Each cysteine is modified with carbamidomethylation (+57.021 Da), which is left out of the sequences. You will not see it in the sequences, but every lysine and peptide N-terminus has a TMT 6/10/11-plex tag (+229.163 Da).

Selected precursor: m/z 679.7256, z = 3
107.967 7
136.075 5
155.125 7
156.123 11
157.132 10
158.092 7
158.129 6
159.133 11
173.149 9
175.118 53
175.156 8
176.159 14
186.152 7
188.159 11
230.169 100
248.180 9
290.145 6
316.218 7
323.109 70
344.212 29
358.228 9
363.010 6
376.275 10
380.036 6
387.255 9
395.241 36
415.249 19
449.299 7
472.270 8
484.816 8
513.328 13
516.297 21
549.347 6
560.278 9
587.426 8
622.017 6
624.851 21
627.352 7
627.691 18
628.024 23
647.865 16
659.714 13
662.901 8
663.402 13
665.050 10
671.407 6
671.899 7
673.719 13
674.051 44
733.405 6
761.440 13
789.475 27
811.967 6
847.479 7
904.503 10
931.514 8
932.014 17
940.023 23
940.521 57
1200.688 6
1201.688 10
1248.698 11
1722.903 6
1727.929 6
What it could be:
1. NATPYKDKQER (99%)
PTMs: only the fixed ones
Molecular formula: C81[13C]12H152N21[15N]3O26
Theoretical neutral mass: 2036.1623 Da
Backbone bonds with an ion: 6 of 10
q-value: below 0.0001
Source protein: Delta(14)-sterol reductase LBR (Lbr, Q3U9G9)
Measured neutral mass: 2036.155 Da
Peaks accounted for: 175.118: y1+, 789.475: y4+, 395.241: y4++, 904.503: y5+, 761.440: y8++, 811.967: y9++, 847.479: y10++, 344.212: b1+, 415.249: b2+, 516.297: b3+, 1248.698: b7+, 624.851: b7++, 158.092: y1-NH3+, 316.218: a1+, 387.255: a2+, 673.719: p-H2O+++, 674.051: p-NH3+++, 733.405: internal PYKD, 136.075: imm Y, 230.169: intact tag

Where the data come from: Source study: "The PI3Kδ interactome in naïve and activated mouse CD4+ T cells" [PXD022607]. Taxon: Mus musculus. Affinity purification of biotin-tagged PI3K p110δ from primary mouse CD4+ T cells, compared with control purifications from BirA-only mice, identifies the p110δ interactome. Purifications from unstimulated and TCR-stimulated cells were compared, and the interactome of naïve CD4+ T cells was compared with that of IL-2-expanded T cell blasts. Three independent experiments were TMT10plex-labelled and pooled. Experimental condition: material: CD4+ T cell blasts; extract: streptavidin affinity purification; mixed: p110δ-AviTag vs control pull-down, unstimulated vs TCR-stimulated. The protein sample was treated with trypsin for digestion. Instrument = Q Exactive Plus; fragmentation = HCD.